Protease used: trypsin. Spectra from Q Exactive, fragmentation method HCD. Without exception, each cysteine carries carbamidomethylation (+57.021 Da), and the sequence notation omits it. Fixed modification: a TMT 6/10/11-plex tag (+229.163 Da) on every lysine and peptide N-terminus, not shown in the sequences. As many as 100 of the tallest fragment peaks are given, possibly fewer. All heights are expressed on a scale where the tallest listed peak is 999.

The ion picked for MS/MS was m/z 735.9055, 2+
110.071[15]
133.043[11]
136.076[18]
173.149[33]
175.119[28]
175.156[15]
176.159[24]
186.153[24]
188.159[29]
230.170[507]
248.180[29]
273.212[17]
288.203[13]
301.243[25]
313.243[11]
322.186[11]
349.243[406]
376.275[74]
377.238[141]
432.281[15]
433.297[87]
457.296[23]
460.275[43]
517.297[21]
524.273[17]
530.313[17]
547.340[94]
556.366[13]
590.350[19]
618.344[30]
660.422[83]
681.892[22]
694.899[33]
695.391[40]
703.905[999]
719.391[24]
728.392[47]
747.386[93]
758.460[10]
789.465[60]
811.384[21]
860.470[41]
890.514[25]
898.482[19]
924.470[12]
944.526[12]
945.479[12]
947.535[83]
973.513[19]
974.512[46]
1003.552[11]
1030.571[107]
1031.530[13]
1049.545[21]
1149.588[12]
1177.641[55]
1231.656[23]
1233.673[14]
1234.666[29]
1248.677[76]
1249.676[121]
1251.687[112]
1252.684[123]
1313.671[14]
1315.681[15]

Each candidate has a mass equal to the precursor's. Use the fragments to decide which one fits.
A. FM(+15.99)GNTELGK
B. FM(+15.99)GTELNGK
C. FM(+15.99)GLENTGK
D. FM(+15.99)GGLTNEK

FM(+15.99)GTELNGK, listed as B.

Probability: 99%
Peak identities:
mz,ion
376.275,y(1)+
433.297,y(2)+
547.340,y(3)+
660.422,y(4)+
789.465,y(5)+
890.514,y(6)+
947.535,y(7)+
377.238,b(1)+
524.273,b(2)+
811.384,b(5)+
924.470,b(6)+
530.313,y(3)-NH3+
1030.571,y(8)-CH4SO+
460.275,b(2)-CH4SO+
517.297,b(3)-CH4SO+
618.344,b(4)-CH4SO+
747.386,b(5)-CH4SO+
860.470,b(6)-CH4SO+
974.512,b(7)-CH4SO+
1031.530,b(8)-CH4SO+
349.243,a(1)+
703.905,precursor-CH4SO++
230.170,tag ion